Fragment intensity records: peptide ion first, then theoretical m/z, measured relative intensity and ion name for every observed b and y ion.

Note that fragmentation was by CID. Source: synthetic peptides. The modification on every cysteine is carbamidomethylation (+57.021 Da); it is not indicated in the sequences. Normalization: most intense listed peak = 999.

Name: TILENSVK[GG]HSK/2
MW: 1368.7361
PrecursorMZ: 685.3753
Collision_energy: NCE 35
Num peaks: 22
215.139 80 b2
234.145 40 y2
328.223 60 b3
356.709 30 y5²⁺
371.204 120 y3
457.266 100 b4
521.767 90 y8²⁺
571.309 20 b5
578.309 999 y9²⁺
612.323 10 b10²⁺
613.342 240 y4
634.852 70 y10²⁺
658.341 50 b6
712.410 110 y5
757.409 20 b7
799.442 180 y6
913.485 330 y7
999.547 60 b8
1042.528 210 y8
1136.606 90 b9
1155.612 200 y9
1223.638 40 b10

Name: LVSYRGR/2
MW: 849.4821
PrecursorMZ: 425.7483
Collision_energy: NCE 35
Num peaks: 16
175.119 262 y1
213.160 404 b2
232.140 214 y2
276.156 166 y4²⁺
300.192 71 b3
310.182 95 b5²⁺
319.672 690 y5²⁺
338.692 71 b6²⁺
369.206 666 y6²⁺
388.242 238 y3
463.255 71 b4
551.305 166 y4
619.356 119 b5
638.337 999 y5
676.378 238 b6
737.405 95 y6

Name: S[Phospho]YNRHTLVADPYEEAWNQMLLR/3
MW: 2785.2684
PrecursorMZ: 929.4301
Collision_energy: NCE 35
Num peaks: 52
288.203 50 y2
401.287 120 y3
420.163 10 b6²⁺
445.112 20 b3
476.705 40 b7²⁺
480.758 10 y7²⁺
516.276 10 y8²⁺
526.240 90 b8²⁺
532.328 120 y4
561.758 170 b9²⁺
580.798 20 y9²⁺
601.213 50 b4
619.272 450 b10²⁺
660.386 150 y5
667.798 20 b11²⁺
726.851 50 y11²⁺
738.272 50 b5
749.330 120 b12²⁺
774.429 410 y6
775.377 999 y12²⁺
813.851 80 b13²⁺
832.891 100 y13²⁺
839.320 40 b6
868.409 100 y14²⁺
878.372 270 b14²⁺
913.891 360 b15²⁺
917.943 100 y15²⁺
952.404 30 b7
960.508 490 y7
974.485 20 y16²⁺
1006.931 190 b16²⁺
1025.009 30 y17²⁺
1031.546 250 y8
1051.472 80 b8
1063.952 90 b17²⁺
1093.539 30 y18²⁺
1122.509 80 b9
1127.981 90 b18²⁺
1160.588 210 y9
1171.589 50 y19²⁺
1193.502 100 b19²⁺
1228.611 20 y20²⁺
1237.536 410 b10
1250.044 170 b20²⁺
1289.631 130 y10
1306.586 130 b21²⁺
1452.694 20 y11
1497.652 10 b12
1549.747 360 y12
1664.774 50 y13
1735.811 50 y14
1834.879 10 y15

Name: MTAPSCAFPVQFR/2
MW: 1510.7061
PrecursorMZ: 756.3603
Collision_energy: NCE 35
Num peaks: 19
304.133 10 b3
322.187 30 y2
450.246 50 y3
604.798 999 y10²⁺
640.316 470 y11²⁺
646.367 519 y5
648.248 30 b6
690.840 20 y12²⁺
719.285 100 b7
793.436 170 y6
864.473 110 y7
866.354 170 b8
1024.503 50 y8
1062.475 30 b10
1111.535 40 y9
1190.533 40 b11
1208.588 190 y10
1279.625 30 y11
1337.602 20 b12

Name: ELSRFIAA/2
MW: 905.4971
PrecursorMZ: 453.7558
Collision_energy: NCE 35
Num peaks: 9
161.092 810 y2
243.134 81 b2
274.176 27 y3
373.713 54 b6²⁺
409.232 999 b7²⁺
421.245 81 y4
664.378 216 y6
746.420 486 b6
817.457 54 b7

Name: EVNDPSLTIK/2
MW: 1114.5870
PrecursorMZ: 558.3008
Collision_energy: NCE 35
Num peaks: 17
229.118 30 b2
260.197 60 y2
329.710 20 y6²⁺
343.161 20 b3
361.245 140 y3
444.245 110 y8²⁺
458.188 70 b4
474.329 50 y4
493.779 30 y9²⁺
642.273 10 b6
658.413 999 y6
755.357 20 b7
773.440 120 y7
856.405 20 b8
887.483 140 y8
969.489 60 b9
986.552 20 y9